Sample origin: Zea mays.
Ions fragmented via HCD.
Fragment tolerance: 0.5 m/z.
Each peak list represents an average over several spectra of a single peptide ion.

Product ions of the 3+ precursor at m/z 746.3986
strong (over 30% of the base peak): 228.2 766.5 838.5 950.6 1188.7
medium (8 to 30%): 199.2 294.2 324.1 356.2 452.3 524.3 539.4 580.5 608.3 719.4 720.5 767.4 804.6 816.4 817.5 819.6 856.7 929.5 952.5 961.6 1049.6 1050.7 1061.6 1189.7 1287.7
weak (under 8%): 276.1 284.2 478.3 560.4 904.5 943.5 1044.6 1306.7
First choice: NLQPHEIVEQVLAIEETFK (confidence 99%)
Modifications: none; Formula: C101H161N25O32; Monoisotopic mass: 2236.1739 Da
Fragment annotation: 228.2 [b2], 276.1 [y2-H2O], 294.2 [y2], 356.2 [b3], 524.3 [y4], 580.5 [y10-H2O^2], 719.4 [b6], 720.5 [b6 iso1], 766.5 [y6], 767.4 [y6 iso1], 950.6 [y8], 1049.6 [y9], 1050.7 [y9 iso1], 1188.7 [b10], 1189.7 [b10 iso1], 1287.7 [b11], 1306.7 [y11]